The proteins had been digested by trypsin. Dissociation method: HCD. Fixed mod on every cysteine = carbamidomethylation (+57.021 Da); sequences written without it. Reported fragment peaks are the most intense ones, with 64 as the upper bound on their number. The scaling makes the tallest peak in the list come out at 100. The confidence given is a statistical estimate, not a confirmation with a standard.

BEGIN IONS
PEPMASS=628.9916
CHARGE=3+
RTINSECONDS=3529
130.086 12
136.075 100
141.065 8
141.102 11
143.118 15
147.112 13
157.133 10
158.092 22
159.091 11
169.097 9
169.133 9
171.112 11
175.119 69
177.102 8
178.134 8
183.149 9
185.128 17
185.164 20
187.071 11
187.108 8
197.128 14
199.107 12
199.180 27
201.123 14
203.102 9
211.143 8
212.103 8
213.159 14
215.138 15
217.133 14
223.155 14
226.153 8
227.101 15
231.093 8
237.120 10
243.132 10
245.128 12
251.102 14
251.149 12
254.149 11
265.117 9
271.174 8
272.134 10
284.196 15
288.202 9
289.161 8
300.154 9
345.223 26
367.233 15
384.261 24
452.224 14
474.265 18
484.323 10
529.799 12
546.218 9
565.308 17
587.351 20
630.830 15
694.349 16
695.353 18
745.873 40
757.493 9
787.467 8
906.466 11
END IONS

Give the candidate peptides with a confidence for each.
1. (pyro)-QGLITESDRDSIIEGLR	0.99

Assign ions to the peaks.
141.065	a2
158.092	y1-NH3
175.119	y1
254.149	a3
265.117	b3-NH3
271.174	y2-NH3
284.196	internal GLI
288.202	y2
300.154	internal IEG
345.223	y3
474.265	y4
529.799	y9(2+)
587.351	y5
630.830	y11(2+)
695.353	y12(2+)
745.873	y13(2+)
787.467	y7

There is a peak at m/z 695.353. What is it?
The peak at m/z 695.353 is y12(2+): the last 12 residues (ESDRDSIIEGLR), charge 2+.

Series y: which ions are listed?
y1, y2, y3, y4, y5, y7, y9, y11, y12 and y13.

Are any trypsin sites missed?
The sequence shows 1: after R9.